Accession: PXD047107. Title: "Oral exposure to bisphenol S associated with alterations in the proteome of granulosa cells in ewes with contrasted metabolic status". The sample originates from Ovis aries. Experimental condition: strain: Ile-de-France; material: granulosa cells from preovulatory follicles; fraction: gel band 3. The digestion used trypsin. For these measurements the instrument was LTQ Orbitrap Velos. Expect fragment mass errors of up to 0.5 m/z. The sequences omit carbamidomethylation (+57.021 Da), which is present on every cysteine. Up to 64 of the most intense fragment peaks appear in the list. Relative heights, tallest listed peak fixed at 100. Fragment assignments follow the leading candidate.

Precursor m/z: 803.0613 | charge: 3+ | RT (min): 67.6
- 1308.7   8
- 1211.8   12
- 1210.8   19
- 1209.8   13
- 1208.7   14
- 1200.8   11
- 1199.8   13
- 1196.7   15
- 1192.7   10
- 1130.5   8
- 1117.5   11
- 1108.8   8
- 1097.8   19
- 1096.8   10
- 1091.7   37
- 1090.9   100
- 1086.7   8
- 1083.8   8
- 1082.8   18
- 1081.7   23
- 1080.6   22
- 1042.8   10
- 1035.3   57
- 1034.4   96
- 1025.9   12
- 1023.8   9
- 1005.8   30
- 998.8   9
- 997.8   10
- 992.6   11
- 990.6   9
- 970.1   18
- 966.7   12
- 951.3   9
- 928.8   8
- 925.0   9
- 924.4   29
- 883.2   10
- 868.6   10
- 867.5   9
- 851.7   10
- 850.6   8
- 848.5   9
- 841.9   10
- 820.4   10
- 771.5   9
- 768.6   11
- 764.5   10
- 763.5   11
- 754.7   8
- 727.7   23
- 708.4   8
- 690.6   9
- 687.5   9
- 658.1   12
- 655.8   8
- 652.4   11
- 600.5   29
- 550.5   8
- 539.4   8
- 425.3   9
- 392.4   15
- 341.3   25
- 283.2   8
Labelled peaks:
550.5 → y4+
1199.8 → y9+
600.5 → y9++
658.1 → y10++ +D
850.6 → y13++ +EQK
924.4 → y14++ +F
1005.8 → y15++ +Y
1034.4 → y16++ +G
1090.9 → y17++ +I
727.7 → y17+++
341.3 → b3+ +NII
708.4 → b6+ +GYF
1208.7 → b10+
851.7 → b14++
1117.5 → b18++
966.7 → y7-NH3+
690.6 → b6-H2O+
970.1 → b16-H2O++
1200.8 → y9+ isotope
1209.8 → b10+ isotope
Putative peptide: NIIGYFEQKDSENYRVFER (0.99)
PTMs: none | Molecular formula: C108H159N29O34 | Theoretical neutral mass: 2406.1604 Da | Precursor mass error: +0.7 ppm | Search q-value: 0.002